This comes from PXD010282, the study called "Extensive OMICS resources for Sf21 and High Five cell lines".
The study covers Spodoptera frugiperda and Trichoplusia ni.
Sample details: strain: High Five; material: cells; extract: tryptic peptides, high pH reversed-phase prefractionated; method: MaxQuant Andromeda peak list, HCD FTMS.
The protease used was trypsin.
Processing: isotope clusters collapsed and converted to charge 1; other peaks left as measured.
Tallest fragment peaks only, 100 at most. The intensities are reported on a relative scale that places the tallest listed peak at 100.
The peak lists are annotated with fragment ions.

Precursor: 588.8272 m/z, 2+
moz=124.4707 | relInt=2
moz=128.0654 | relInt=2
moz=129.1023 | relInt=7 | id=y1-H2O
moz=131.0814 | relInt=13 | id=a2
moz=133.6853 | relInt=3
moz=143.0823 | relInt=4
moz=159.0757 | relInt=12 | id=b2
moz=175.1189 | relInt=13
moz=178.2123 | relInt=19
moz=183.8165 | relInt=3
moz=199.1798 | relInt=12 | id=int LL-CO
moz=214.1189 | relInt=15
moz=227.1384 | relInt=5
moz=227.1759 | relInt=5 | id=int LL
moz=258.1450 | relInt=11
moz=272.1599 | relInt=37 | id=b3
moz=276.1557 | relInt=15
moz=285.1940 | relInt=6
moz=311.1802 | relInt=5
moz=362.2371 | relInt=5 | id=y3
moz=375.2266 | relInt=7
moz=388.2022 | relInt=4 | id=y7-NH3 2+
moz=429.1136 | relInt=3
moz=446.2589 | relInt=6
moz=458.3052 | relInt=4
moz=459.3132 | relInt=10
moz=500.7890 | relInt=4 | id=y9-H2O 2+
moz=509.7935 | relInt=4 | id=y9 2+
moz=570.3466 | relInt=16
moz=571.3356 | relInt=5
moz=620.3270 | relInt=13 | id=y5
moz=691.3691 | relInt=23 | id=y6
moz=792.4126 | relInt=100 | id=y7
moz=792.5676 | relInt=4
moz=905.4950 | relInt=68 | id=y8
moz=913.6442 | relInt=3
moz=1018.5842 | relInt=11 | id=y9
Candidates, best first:
#1 SALLTAEESKK (prob. 99%)
Chemical formula: C50H89N13O19
Precursor mass error: +0.1 ppm
Share of listed intensity explained: 66%
Backbone bonds with an ion: 6 of 10
Neutral mass: 1175.640 Da
Order not fixed by the main ion series: S1-A2, S9-K11